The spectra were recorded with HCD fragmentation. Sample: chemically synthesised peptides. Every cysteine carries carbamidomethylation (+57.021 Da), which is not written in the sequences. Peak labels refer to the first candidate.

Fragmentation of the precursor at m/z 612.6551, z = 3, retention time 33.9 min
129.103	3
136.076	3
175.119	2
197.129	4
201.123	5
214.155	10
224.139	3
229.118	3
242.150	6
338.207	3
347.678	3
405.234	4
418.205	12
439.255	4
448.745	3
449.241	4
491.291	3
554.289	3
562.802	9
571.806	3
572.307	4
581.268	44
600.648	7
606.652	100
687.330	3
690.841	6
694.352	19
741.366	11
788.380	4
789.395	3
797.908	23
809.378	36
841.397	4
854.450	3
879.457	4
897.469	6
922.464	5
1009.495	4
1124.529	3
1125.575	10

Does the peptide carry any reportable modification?
No modifications to list.

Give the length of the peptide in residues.
Residue count: 15.

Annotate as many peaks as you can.
Imm-Y = 136.076, y1 = 175.119, int. SL = 201.123, a2 = 214.155, b2-H2O = 224.139, int. LD = 229.118, b2 = 242.150, b3-NH3 = 338.207, y5^2+ = 347.678, y3 = 418.205, b4-NH3 = 439.255, b8-H2O^2+ = 448.745, b8-NH3^2+ = 449.241, b10-H2O^2+ = 562.802, b10^2+ = 571.806, b10^2+ isotope = 572.307, y4 = 581.268, precursor-H2O^3+ = 606.652, y11^2+ = 690.841, y5 = 694.352, y12^2+ = 741.366, y13-NH3^2+ = 789.395, y13^2+ = 797.908, y6 = 809.378, y14^2+ = 854.450, b8-NH3 = 897.469, y7 = 922.464, y8 = 1009.495, y9 = 1124.529, b10-NH3 = 1125.575

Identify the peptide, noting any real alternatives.
1. QLLTKQDSLDIYNER, 99%

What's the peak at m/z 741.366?
m/z 741.366 is due to y12^2+, that is, the last 12 residues (TKQDSLDIYNER), charge 2+.